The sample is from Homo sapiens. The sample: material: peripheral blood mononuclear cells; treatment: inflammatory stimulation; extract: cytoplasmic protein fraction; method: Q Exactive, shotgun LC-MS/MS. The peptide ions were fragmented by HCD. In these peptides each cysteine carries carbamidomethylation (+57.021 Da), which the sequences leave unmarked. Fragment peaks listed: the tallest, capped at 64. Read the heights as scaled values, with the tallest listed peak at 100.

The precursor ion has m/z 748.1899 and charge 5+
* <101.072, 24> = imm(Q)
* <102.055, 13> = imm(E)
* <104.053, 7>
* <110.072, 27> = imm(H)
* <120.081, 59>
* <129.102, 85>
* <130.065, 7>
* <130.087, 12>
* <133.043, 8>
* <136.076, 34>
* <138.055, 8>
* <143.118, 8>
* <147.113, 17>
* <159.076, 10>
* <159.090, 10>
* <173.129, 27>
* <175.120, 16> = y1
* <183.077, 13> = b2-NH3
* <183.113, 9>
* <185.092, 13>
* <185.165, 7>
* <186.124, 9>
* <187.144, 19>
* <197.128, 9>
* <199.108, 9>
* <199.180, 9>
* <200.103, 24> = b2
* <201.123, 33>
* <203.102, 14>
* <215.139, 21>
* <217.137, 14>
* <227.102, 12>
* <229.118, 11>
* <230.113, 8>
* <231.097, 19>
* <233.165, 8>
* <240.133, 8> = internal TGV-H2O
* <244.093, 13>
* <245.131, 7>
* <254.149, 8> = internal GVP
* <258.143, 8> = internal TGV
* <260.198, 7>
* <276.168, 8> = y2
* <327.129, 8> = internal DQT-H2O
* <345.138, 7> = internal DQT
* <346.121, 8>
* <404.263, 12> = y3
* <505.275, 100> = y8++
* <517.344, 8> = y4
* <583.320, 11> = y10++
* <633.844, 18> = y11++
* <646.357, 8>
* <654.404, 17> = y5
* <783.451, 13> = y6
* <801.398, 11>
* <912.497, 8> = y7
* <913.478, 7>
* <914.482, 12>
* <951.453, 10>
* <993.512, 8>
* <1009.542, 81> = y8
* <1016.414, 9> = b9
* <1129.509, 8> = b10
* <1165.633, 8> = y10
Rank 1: AQDQTQDTQLITVDEKLDITTLTGVPEEHIKTR [90%]
Formula: C159H266N44O59 | Measured neutral mass: 3735.913 Da | Residues whose order the peaks leave open: A1-Q2, D3-Q9, I11-L22, G24-V25